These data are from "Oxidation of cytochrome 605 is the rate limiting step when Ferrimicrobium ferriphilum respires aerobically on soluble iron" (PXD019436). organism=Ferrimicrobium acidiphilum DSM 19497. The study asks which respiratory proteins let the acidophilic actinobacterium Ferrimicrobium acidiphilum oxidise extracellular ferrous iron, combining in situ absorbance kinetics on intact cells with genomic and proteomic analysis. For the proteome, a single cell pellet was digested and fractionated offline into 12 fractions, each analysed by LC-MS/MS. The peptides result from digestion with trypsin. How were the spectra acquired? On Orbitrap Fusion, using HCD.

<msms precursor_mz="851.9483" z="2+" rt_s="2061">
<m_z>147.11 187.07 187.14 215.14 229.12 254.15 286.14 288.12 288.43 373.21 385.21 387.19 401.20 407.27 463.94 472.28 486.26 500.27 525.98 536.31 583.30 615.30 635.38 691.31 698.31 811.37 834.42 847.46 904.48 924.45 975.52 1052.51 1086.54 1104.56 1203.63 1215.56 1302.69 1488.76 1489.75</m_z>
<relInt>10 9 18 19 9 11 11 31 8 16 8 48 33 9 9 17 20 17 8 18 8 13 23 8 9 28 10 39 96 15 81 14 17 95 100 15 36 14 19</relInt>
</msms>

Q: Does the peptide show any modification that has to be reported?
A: No reportable modification.

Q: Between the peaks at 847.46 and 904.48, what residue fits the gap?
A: Measured gap 57.02 versus residue mass 57.02: a match to glycine (G).

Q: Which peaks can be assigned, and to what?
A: 147.11 [y1 +K]; 407.27 [y3 +FI]; 536.31 [y4 +E]; 635.38 [y5 +V]; 847.46 [y7 +PD]; 904.48 [y8 +G]; 975.52 [y9 +A]; 1104.56 [y10 +E]; 1203.63 [y11 +V]; 1302.69 [y12 +V]; 1488.76 [y14 +GE]; 215.14 [b2 +IT]; 401.20 [b4 +GE]; 500.27 [b5 +V]; 1086.54 [y10-H2O]; 254.15 [b3-H2O]; 187.14 [a2]; 373.21 [a4]; 187.07 [internal GE]; 229.12 [internal EV]; 286.14 [internal GEV]; 288.12 [internal TGE]; 385.21 [internal GEVV]; 387.19 [internal TGEV]

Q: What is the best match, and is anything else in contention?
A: {"ITGEVVEAGPDVEFIK": "firm, 99%"}

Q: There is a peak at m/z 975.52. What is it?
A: mz=975.52; ion=y9; description=the last 9 residues (AGPDVEFIK), charge 1+

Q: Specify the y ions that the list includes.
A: y1, y3, y4, y5, y7, y8, y9, y10, y11, y12 and y14.

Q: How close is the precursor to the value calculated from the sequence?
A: Since the calculated m/z is 851.9485, the error works out to -0.3 ppm.

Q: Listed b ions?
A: b2, b4 and b5.